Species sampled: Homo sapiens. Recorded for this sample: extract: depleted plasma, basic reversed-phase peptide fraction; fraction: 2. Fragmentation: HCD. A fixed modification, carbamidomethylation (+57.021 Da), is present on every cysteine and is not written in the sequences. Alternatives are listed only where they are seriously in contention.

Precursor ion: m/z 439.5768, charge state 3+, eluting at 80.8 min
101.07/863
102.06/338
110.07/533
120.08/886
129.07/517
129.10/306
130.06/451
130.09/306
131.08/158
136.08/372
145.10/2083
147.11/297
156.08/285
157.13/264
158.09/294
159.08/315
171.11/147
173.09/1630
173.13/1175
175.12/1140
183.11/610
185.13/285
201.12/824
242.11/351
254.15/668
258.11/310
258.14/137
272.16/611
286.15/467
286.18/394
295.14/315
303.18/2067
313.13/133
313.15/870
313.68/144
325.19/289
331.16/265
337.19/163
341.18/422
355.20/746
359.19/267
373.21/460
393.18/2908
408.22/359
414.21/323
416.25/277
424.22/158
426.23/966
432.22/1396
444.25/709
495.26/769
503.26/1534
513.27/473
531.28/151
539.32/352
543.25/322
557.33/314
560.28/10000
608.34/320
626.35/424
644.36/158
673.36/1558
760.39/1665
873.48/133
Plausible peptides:
1. TALSALSLGAEQR (high)
Mods: none | Chemical formula: C55H97N17O20 | Monoisotopic mass: 1315.7096 Da | Matched intensity: 77% | Bond coverage: 12 of 12 | Organism: Homo sapiens | Order not shown by the fragments: none
Ion assignments: y1 +R 175.12, y2 +Q 303.18, y3 +E 432.22, y4 +A 503.26, y5 +G 560.28, y6 +L 673.36, y6^2 337.19, y7 +S 760.39, y8 +L 873.48, y12^2 608.34, b2 +TA 173.09, b3 +L 286.18, b4 +S 373.21, b5 +A 444.25, b6 +L 557.33, b7 +S 644.36, y1-NH3 158.09, y2-NH3 286.15, y3-H2O 414.21, y5-NH3 543.25, b4-H2O 355.20, b5-H2O 426.23, b6-H2O 539.32, b7-H2O 626.35, a2 145.10, a5 416.25, int. GA 129.07, int. SA-CO 131.08, int. AL-CO 157.13, int. SA 159.08, int. LG 171.11, int. LS-CO 173.13, int. LS-H2O 183.11, int. AL 185.13, int. LS 201.12, int. ALS-H2O 254.15, int. EQ 258.11, int. SLG 258.14, int. ALS 272.16, int. SALS 359.19, imm Q 101.07, imm E 102.06